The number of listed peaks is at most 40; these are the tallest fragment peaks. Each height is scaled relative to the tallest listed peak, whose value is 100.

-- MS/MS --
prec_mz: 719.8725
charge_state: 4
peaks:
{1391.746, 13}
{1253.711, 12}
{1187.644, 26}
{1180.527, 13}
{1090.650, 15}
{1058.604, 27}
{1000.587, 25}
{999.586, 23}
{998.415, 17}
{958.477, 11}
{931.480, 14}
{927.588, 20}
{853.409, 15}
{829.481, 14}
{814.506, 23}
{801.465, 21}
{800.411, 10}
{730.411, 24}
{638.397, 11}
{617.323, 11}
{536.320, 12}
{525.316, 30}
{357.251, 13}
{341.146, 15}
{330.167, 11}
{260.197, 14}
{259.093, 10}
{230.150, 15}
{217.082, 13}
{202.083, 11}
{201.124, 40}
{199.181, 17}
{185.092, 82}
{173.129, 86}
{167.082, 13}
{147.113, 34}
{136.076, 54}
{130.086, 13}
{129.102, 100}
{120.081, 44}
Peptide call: none found

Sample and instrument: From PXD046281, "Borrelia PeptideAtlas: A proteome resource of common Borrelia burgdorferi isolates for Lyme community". The sample is from Borreliella burgdorferi. Sample conditions: run type: fraction series; strain: B31-5A4; extract: total proteome, high pH reversed-phase fractionation; fraction: fraction 11.